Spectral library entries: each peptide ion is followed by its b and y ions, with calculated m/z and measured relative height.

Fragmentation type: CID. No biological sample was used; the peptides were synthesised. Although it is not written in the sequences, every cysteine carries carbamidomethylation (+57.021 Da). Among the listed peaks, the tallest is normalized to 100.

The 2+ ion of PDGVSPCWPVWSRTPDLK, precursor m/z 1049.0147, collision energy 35
(369.177 2) "b4"
(375.224 1) "y3"
(456.209 4) "b5"
(472.277 4) "y4"
(573.324 3) "y5"
(692.872 4) "y11(2+)"
(713.292 3) "b7"
(729.425 4) "y6"
(762.856 4) "b13(2+)"
(772.888 3) "y12(2+)"
(813.380 5) "b14(2+)"
(816.457 15) "y7"
(821.414 20) "y13(2+)"
(861.906 2) "b15(2+)"
(864.930 20) "y14(2+)"
(899.372 14) "b8"
(914.464 5) "y15(2+)"
(919.420 53) "b16(2+)"
(942.975 100) "y16(2+)"
(975.962 12) "b17(2+)"
(996.424 6) "b9"
(1000.488 11) "y17(2+)"
(1002.537 21) "y8"
(1095.493 4) "b10"
(1101.605 3) "y9"
(1198.658 52) "y10"
(1281.572 5) "b11"
(1368.604 2) "b12"
(1384.737 8) "y11"
(1524.705 3) "b13"
(1544.768 3) "y12"
(1625.753 14) "b14"
(1641.821 22) "y13"
(1728.853 7) "y14"
(1837.833 17) "b16"
(1950.917 1) "b17"

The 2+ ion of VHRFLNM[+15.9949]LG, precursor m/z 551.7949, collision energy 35
(237.135 9) "b2"
(336.159 3) "y3"
(384.219 4) "b6(2+)"
(393.236 8) "b3"
(450.202 11) "y4"
(457.737 88) "b7(2+)"
(502.261 27) "y8(2+)"
(514.279 100) "b8(2+)"
(540.304 2) "b4"
(563.286 1) "y5"
(653.388 24) "b5"
(710.354 5) "y6"
(767.431 9) "b6"
(866.455 26) "y7"
(914.466 4) "b7"

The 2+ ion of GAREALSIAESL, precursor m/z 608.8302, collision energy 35
(219.134 22) "y2"
(348.177 13) "y3"
(419.214 26) "y4"
(435.246 9) "b9(2+)"
(485.247 17) "b5"
(499.767 30) "b10(2+)"
(532.298 17) "y5"
(543.283 74) "b11(2+)"
(544.801 9) "y10(2+)"
(580.320 100) "y11(2+)"
(598.331 30) "b6"
(619.330 9) "y6"
(685.363 22) "b7"
(732.414 9) "y7"
(798.447 78) "b8"
(869.484 35) "b9"
(998.527 70) "b10"

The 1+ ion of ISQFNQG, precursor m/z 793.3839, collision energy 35
(318.141 10) "y3"
(329.182 5) "b3"
(465.209 18) "y4"
(476.250 14) "b4"
(590.293 44) "b5"
(593.268 28) "y5"
(680.300 3) "y6"
(718.352 100) "b6"

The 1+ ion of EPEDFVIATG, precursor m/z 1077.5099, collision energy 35
(471.172 1) "b4"
(607.345 1) "y6"
(618.241 6) "b5"
(717.309 41) "b6"
(830.393 72) "b7"
(851.415 1) "y8"
(901.430 98) "b8"
(1002.478 100) "b9"

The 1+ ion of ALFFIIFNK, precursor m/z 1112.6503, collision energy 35
(332.197 11) "b3"
(408.224 37) "y3"
(479.265 51) "b4"
(521.308 47) "y4"
(592.349 100) "b5"
(634.392 28) "y5"
(705.433 84) "b6"
(781.461 34) "y6"
(852.502 29) "b7"
(928.529 22) "y7"
(966.545 12) "b8"

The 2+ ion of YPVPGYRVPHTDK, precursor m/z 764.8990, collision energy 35
(261.123 26) "b2"
(262.140 6) "y2"
(360.192 32) "b3"
(363.187 6) "y3"
(417.219 6) "b7(2+)"
(426.738 6) "y7(2+)"
(457.245 10) "b4"
(500.246 6) "y4"
(508.270 16) "y8(2+)"
(514.266 3) "b5"
(585.307 94) "y10(2+)"
(597.299 26) "y5"
(634.841 68) "y11(2+)"
(677.329 13) "b6"
(683.367 29) "y12(2+)"
(691.846 100) "b12(2+)"
(696.367 13) "y6"
(833.430 13) "b7"
(852.469 10) "y7"
(932.499 39) "b8"
(1015.532 6) "y8"
(1029.552 3) "b9"
(1072.553 10) "y9"
(1166.611 13) "b10"
(1169.606 90) "y10"
(1267.658 10) "b11"
(1268.675 16) "y11"

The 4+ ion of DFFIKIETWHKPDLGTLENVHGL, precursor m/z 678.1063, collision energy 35
(263.103 5) "b2"
(326.182 6) "y3"
(334.672 1) "y6(2+)"
(391.214 6) "y7(2+)"
(410.171 5) "b3"
(425.251 2) "y4"
(441.738 2) "y8(2+)"
(510.607 2) "y14(3+)"
(523.255 3) "b4"
(526.790 4) "y10(2+)"
(539.294 16) "y5"
(553.284 2) "b13(3+)"
(584.304 1) "y11(2+)"
(590.805 4) "b9(2+)"
(606.316 4) "y16(3+)"
(609.986 3) "b15(3+)"
(643.668 6) "b16(3+)"
(649.330 5) "y17(3+)"
(651.350 7) "b5"
(659.335 5) "b10(2+)"
(668.336 26) "y6"
(681.363 1) "b17(3+)"
(687.025 1) "y18(3+)"
(696.878 2) "y13(2+)"
(723.382 7) "b11(2+)"
(724.377 14) "b18(3+)"
(729.723 6) "y19(3+)"
(762.392 9) "b19(3+)"
(764.434 2) "b6"
(765.407 7) "y14(2+)"
(767.418 4) "y20(3+)"
(781.420 13) "y7"
(795.414 5) "b20(3+)"
(816.441 100) "y21(3+)"
(829.422 8) "b13(2+)"
(841.101 2) "b21(3+)"
(858.447 4) "y15(2+)"
(860.108 5) "b22(3+)"
(865.464 1) "y22(3+)"
(882.468 5) "y8"
(885.964 6) "b14(2+)"
(893.477 5) "b7"
(908.971 5) "y16(2+)"
(914.475 11) "b15(2+)"
(939.489 2) "y9"
(964.999 20) "b16(2+)"
(994.524 2) "b8"
(1021.541 8) "b17(2+)"
(1052.573 2) "y10"
(1143.084 1) "b19(2+)"

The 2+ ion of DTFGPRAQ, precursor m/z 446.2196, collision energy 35
(147.076 3) "y1"
(217.082 18) "b2"
(218.114 4) "y2"
(236.137 2) "y4(2+)"
(264.648 1) "y5(2+)"
(338.182 100) "y6(2+)"
(364.150 8) "b3"
(373.185 2) "b7(2+)"
(374.215 2) "y3"
(388.706 3) "y7(2+)"
(421.172 32) "b4"
(471.267 53) "y4"
(528.289 76) "y5"
(674.326 4) "b6"
(675.357 49) "y6"
(745.363 7) "b7"

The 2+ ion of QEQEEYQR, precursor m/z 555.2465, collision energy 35
(175.119 27) "y1"
(258.108 19) "b2"
(303.178 47) "y2"
(386.167 4) "b3"
(426.696 22) "y6(2+)"
(466.241 100) "y3"
(491.217 8) "y7(2+)"
(515.210 17) "b4"
(595.283 64) "y4"
(644.252 3) "b5"
(724.326 51) "y5"
(807.316 7) "b6"
(852.385 24) "y6"
(935.374 9) "b7"
(981.427 5) "y7"

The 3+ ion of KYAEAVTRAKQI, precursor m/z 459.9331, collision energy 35
(260.160 3) "y2"
(292.166 1) "b2"
(382.203 3) "b7(2+)"
(408.259 3) "y7(2+)"
(443.777 7) "y8(2+)"
(495.772 3) "b9(2+)"
(508.298 3) "y9(2+)"
(543.817 21) "y10(2+)"
(559.819 36) "b10(2+)"
(563.282 2) "b5"
(615.394 6) "y5"
(623.849 11) "b11(2+)"
(625.349 100) "y11(2+)"
(716.441 5) "y6"
(815.510 1) "y7"
(886.547 1) "y8"
(990.537 5) "b9"